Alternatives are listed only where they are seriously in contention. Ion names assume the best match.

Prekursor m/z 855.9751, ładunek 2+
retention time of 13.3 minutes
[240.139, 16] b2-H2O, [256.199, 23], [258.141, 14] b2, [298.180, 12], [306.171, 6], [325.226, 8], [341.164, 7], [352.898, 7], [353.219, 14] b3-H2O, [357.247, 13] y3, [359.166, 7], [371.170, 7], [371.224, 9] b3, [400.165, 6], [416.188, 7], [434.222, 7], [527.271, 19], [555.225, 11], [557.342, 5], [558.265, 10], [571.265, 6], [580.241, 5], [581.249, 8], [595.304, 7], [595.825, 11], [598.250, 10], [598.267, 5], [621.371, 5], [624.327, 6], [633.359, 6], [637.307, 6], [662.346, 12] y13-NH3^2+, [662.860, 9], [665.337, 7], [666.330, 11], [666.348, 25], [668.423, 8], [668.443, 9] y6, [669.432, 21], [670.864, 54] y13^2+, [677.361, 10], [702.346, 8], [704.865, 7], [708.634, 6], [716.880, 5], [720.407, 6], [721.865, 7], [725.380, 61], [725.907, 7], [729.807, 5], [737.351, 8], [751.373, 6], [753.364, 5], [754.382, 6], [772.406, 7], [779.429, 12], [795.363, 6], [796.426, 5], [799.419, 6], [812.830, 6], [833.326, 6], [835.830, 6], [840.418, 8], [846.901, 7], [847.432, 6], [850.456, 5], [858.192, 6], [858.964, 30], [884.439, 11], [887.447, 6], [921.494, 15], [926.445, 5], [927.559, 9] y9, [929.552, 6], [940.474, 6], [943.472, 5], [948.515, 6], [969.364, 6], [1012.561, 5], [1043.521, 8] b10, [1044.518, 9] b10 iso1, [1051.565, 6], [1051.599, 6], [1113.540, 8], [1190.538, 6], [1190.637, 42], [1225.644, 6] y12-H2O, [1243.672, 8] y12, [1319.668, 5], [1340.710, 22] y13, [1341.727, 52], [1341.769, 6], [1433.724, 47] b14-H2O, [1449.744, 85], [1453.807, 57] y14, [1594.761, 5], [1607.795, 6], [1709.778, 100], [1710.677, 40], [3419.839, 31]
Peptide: [Carbamidomethyl]-ISLPGQMTGTPITPLK 0.40; another sequence or form 0.60
Neutral mass: 1709.936 Da

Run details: The sample was sourced from Mus musculus. Sperm lysed in 6 M urea, methanol-chloroform precipitation, Rapigest, DTT reduction, iodoacetamide alkylation, in-solution trypsin digestion, C18 tip cleanup; nanoLC C18 18-min gradient on timsTOF Pro, positive mode. The sample: material: sperm; genotype: wild type; extract: urea lysate, trypsin digest. The peptides come from proteins digested with trypsin. Measurements were performed with timsTOF Pro as the instrument.